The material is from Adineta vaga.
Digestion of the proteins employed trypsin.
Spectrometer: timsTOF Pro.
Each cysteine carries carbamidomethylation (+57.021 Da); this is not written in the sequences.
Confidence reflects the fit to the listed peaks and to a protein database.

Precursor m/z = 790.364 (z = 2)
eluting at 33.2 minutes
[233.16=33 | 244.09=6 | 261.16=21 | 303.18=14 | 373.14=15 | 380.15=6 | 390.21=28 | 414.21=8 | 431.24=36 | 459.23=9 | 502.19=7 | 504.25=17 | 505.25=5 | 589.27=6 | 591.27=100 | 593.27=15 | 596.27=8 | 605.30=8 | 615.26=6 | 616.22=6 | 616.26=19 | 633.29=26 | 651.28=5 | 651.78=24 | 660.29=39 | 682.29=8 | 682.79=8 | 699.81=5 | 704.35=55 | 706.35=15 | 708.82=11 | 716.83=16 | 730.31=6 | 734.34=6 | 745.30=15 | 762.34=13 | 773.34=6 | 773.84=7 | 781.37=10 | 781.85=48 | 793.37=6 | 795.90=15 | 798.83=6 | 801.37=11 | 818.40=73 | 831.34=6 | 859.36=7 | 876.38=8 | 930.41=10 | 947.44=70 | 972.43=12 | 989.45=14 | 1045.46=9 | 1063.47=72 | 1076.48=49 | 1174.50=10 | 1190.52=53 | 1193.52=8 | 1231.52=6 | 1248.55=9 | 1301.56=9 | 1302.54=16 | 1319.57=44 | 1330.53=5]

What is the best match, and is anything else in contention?
FIENEENLCQQR, high, 99%

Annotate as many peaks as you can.
233.16 [a2]; 244.09 [int. EN]; 261.16 [b2]; 303.18 [y2]; 373.14 [int. ENE]; 390.21 [b3]; 414.21 [y3-NH3]; 431.24 [y3]; 504.25 [b4]; 591.27 [y4]; 605.30 [a5]; 616.26 [b5-NH3]; 633.29 [b5]; 651.28 [y10-H2O²⁺]; 651.78 [y10-NH3²⁺]; 660.29 [y10²⁺]; 704.35 [y5]; 716.83 [y11²⁺]; 734.34 [a6]; 745.30 [b6-NH3]; 762.34 [b6]; 781.37 [precursor-H2O²⁺]; 781.85 [precursor-NH3²⁺]; 801.37 [y6-NH3]; 818.40 [y6]; 859.36 [b7-NH3]; 876.38 [b7]; 930.41 [y7-NH3]; 947.44 [y7]; 972.43 [b8-NH3]; 989.45 [b8]; 1076.48 [y8]; 1190.52 [y9]; 1301.56 [y10-H2O]; 1302.54 [y10-NH3]; 1319.57 [y10]

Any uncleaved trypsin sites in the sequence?
There are none.

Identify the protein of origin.
Nucleoporin Nup133/Nup155-like N-terminal domain-containing protein (EDS130_LOCUS3596, A0A813R3C1, Adineta ricciae), residues 878 to 889 (shared; other genes: 1).